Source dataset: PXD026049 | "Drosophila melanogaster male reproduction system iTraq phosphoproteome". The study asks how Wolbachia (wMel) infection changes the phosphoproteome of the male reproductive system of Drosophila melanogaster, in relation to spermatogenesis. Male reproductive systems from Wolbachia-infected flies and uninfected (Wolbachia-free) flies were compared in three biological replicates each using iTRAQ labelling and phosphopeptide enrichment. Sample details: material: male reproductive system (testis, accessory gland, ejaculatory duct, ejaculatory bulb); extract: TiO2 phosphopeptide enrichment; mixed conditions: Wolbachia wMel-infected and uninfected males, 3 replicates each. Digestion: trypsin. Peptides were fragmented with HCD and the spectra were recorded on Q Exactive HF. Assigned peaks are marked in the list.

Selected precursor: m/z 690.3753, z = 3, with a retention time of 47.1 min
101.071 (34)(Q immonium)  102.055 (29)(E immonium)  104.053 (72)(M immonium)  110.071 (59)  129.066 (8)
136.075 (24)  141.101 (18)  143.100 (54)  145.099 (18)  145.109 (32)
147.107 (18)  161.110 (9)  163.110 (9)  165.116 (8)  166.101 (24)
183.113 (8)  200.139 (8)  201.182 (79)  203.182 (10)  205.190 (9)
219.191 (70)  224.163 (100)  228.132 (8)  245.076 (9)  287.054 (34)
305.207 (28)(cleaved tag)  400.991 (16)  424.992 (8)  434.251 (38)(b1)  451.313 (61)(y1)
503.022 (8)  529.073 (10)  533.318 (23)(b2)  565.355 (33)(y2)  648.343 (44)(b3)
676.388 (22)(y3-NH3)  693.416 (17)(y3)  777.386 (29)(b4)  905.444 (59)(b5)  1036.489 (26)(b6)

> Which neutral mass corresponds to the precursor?
That works out to 2068.104 Da: (m/z − 1.00728) × 3.

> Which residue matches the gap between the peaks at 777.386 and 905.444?
The gap amounts to 128.058; the matching residue is glutamine (Q) at residue mass 128.059.

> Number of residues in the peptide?
It contains 12 residues.

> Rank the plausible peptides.
[+304.2054]-EVDEQMLNIQNK[+304.2054]
Certainty: firm